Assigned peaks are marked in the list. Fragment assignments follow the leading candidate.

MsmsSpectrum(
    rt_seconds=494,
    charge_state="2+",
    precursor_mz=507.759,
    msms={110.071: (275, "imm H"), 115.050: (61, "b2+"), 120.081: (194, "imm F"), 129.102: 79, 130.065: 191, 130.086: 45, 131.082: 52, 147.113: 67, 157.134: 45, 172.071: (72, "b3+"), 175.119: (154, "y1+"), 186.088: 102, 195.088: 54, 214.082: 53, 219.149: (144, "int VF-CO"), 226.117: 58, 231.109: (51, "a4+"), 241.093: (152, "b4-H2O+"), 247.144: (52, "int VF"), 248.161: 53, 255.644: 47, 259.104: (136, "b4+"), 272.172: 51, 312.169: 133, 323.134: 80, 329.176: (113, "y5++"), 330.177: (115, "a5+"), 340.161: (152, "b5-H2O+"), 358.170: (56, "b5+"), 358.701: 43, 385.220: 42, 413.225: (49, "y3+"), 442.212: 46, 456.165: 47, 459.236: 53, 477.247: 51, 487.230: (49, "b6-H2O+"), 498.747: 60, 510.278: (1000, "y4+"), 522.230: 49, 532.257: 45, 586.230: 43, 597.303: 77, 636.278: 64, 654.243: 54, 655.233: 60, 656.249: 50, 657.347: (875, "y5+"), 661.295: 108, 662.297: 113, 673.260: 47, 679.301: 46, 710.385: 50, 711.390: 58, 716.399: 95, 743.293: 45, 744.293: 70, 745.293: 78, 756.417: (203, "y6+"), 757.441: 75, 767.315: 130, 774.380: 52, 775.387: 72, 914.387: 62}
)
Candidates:
1) GGGSVFPTHR (confidence 99%)
Elemental formula: C44H67N15O13
Calculated monoisotopic mass: 1013.5043 Da
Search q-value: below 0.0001
Species: Scophthalmus maximus
Residues the ladder does not order: T8-H9

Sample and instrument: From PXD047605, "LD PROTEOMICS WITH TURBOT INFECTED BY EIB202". The specimen is from Scophthalmus maximus. The sample: material: liver lipid droplets; time: 48 hours post-injection; treatment: PBS injection (control). Enzyme: trypsin. Data were collected with HCD fragmentation on Q Exactive HF.